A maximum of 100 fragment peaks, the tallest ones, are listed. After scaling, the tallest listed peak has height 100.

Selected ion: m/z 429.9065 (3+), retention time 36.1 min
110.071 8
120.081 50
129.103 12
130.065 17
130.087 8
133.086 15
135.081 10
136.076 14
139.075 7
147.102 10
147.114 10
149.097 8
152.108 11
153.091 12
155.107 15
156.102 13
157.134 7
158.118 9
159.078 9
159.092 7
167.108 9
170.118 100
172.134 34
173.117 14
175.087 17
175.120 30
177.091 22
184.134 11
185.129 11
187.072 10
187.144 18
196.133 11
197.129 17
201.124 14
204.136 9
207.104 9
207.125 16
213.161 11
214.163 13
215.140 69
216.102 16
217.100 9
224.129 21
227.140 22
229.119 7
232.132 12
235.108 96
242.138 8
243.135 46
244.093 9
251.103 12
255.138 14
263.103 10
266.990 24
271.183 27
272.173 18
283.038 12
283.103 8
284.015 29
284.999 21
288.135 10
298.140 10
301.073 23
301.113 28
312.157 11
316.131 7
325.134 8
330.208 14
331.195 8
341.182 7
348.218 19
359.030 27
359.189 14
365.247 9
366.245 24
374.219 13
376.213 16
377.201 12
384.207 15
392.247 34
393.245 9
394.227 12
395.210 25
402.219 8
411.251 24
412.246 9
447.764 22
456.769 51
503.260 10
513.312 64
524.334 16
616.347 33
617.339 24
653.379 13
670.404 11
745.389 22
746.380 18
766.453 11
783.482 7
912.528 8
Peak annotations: 175.120 y1+, 272.173 y2+, 271.183 y4++, 670.404 y5+, 783.482 y6+, 392.247 y6++, 912.528 y7+, 456.769 y7++, 513.312 y8++, 263.103 b2+, 411.251 y3-NH3+, 524.334 y4-NH3+, 653.379 y5-NH3+, 766.453 y6-NH3+, 447.764 y7-H2O++, 235.108 a2+, 120.081 immonium F
Top hit: DFIELELRPR (very high, 99%)
Precursor mass error: -0.5 ppm
Explained intensity: 27%
Bonds covered: 7 of 9
Neutral mass: 1286.698 Da

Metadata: The biological material was derived from Drosophila melanogaster. Experimental condition: strain: Schneider 2 (S2) cells; material: cultured cells; medium: Sf-900II serum-free medium. Peptides were produced with trypsin as the protease.